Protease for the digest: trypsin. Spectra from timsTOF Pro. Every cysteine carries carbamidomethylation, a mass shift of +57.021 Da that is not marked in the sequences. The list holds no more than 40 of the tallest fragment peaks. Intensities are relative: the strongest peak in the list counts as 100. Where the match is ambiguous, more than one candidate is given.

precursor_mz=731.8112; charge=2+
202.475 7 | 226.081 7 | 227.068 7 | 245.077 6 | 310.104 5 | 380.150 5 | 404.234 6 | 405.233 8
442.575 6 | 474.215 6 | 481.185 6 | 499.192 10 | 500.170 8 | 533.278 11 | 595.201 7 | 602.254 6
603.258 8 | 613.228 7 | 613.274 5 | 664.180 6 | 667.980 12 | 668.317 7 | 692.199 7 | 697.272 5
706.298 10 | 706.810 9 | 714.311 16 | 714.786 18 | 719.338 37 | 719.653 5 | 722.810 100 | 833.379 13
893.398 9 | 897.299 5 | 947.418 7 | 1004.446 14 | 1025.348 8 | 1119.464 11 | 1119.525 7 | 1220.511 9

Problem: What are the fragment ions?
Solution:
404.234 y(3) +WAK
533.278 y(4) +E
719.338 y(6) +GE
833.379 y(7) +N
947.418 y(8) +N
474.215 y(8)++
1004.446 y(9) +G
1119.464 y(10) +D
1220.511 y(11) +T
602.254 y(11)-NH3++
226.081 b(2)-NH3
613.228 b(6)-NH3
722.810 parent-H2O++

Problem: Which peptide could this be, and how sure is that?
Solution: QNTDGNNGEEWAK (0.99)

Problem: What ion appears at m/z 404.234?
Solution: The ion at m/z 404.234 is y(3), corresponding to the last 3 residues (WAK), charge 1+.